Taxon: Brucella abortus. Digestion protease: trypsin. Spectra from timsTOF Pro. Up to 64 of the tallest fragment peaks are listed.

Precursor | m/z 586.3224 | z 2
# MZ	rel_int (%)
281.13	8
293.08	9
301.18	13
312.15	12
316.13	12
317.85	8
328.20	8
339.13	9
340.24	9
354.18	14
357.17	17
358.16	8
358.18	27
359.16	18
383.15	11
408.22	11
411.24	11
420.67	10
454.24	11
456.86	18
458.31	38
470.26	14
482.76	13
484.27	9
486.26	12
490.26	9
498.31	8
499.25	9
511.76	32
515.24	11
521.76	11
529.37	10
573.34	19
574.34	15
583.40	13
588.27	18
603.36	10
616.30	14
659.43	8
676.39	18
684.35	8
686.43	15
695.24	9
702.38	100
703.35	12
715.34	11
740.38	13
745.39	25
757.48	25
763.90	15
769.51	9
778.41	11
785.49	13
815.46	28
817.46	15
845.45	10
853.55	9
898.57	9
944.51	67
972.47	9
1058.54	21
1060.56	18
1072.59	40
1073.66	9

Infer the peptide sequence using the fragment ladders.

The 2+ precursor ion, m/z 586.3224, has neutral mass 1170.630 Da.

Take water plus a proton (19.018) as the start and read the y series from the C-terminus:
y 458.31: +439.29 = residues left unassigned
y 573.34: +115.03 = D
y 702.38: +129.04 = E
y 815.46: +113.08 = L/I
y 944.51: +129.05 = E
y 1058.54: +114.03 = N
From the end of the y ladder to the whole peptide (MH+): 113.10 = L/I

Reading the b ions from the N-terminus, with a proton (1.007) as the start:
b 357.17: +356.16 = residues left unassigned
b 470.26: +113.09 = L/I

From these steps alone: LNELED<439.29>. Leu and Ile weigh the same, so both are written L.

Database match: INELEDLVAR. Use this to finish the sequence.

439.29: LVAR, 439.291 by calculation
Total: 1170.624 Da calculated, 1170.630 Da from the precursor.

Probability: 99%
Ions assigned: y4 = 458.31, y5 = 573.34, y6 = 702.38, y7 = 815.46, y8 = 944.51, y9 = 1058.54, b3 = 357.17, b4 = 470.26, y3-NH3 = 328.20, int LED = 358.16